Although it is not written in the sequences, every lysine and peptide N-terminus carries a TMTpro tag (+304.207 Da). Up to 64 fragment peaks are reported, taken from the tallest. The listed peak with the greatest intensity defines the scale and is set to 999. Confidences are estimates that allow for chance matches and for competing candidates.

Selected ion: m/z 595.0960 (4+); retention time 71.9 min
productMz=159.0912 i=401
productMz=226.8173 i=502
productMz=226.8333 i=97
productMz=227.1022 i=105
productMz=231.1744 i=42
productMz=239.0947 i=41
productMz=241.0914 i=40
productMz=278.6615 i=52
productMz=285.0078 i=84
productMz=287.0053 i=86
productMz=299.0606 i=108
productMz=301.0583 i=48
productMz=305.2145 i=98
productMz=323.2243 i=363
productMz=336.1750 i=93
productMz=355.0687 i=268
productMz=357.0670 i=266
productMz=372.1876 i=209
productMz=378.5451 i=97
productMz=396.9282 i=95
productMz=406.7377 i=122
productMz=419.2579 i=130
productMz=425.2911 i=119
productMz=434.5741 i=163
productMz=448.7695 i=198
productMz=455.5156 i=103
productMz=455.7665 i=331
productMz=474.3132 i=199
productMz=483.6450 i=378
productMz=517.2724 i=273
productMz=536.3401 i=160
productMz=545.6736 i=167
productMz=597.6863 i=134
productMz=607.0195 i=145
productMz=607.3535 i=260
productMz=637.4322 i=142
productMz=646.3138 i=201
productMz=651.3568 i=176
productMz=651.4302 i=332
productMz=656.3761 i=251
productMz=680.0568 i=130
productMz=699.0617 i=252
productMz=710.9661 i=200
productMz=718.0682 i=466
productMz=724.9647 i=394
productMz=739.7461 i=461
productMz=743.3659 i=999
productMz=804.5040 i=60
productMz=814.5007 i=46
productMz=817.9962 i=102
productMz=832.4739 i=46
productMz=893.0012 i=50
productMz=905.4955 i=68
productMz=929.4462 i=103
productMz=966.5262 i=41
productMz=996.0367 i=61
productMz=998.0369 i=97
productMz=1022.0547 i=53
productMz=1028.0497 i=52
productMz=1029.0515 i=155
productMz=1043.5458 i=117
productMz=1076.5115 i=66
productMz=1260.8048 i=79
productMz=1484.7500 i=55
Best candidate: RKPPTLFWPEINDR
Posterior probability: 0.99
Molecular formula: C98[13C]14H175N25[15N]4O27 | Mass error: -0.6 ppm | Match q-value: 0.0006 | Species: Bdellovibrio bacteriovorus | Residues whose order the peaks leave open: R1-K2, P3-T5, I11-R14
What each peak is:
517.27 y4
646.31 y5
743.37 y6
372.19 y6²⁺
929.45 y7
1076.51 y8
1484.75 y12
396.93 b5³⁺
651.43 b6²⁺
724.96 b7²⁺
483.65 b7³⁺
818.00 b8²⁺
545.67 b8³⁺
159.09 W immonium
305.21 tag ion

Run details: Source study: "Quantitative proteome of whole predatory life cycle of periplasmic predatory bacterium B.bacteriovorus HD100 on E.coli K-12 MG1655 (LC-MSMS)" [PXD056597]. The sample material stems from Bdellovibrio bacteriovorus HD100. Proteolysis was carried out with trypsin. Instrument of acquisition: Orbitrap Fusion Lumos.